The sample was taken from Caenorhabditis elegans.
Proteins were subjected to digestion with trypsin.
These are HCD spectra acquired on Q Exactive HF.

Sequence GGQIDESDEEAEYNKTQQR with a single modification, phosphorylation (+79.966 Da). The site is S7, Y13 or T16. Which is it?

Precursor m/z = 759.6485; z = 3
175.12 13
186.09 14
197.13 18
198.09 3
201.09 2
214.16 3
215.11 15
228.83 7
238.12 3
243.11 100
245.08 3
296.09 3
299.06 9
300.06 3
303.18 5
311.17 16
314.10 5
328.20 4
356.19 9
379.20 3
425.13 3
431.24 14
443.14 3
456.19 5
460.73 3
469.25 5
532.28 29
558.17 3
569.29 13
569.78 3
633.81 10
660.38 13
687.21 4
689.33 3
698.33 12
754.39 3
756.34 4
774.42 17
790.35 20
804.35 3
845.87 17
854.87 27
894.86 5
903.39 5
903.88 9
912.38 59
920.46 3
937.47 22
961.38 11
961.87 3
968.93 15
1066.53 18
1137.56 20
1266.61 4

Take y9++ at 569.29, y8 at 1066.53 and y9 at 1137.56: this evidence fits S7 and not Y13. The fragment evidence, y4 at 532.28, y8 at 1066.53 and y9 at 1137.56, agrees with S7 but not with T16. The modification sits at S7, so the peptide is GGQIDES[+79.9663]DEEAEYNKTQQR.

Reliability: 0.99
Peak labels: {"y1": 175.12, "y2": 303.18, "y3": 431.24, "y4": 532.28, "y5": 660.38, "y6": 774.42, "y7++": 469.25, "y8": 1066.53, "y9": 1137.56, "y9++": 569.29, "y10": 1266.61, "y10++": 633.81, "y11++": 698.33, "y15++": 961.38, "b3": 243.11, "b4": 356.19, "y6-NH3++": 379.20, "y7-NH3": 920.46, "y7-NH3++": 460.73, "y11-H2O++": 689.33, "y13-H3PO4++": 790.35, "y14-H3PO4++": 854.87, "y14-H2O++": 894.86, "y15-H3PO4++": 912.38, "y16-H3PO4++": 968.93, "a3": 215.11, "a4": 328.20, "internal GQ": 186.09, "internal EA": 201.09, "internal DE": 245.08}